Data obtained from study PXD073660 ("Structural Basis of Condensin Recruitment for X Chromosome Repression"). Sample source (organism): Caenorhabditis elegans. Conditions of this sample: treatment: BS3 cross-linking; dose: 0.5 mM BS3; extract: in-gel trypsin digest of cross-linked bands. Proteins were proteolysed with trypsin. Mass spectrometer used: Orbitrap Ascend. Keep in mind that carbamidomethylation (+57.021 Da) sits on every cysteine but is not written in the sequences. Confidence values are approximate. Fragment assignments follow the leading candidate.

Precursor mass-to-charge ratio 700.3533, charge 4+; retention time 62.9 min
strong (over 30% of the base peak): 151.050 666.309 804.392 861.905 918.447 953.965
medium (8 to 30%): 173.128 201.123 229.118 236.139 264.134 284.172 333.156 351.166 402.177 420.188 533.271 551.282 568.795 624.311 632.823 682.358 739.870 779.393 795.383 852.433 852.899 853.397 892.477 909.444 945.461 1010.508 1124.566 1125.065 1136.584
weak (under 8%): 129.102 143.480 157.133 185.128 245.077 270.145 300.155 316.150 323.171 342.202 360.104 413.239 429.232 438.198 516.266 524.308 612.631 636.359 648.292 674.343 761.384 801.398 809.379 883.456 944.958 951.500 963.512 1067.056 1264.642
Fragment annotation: -
Proposed peptide: unknown
Observed mass: 2797.384 Da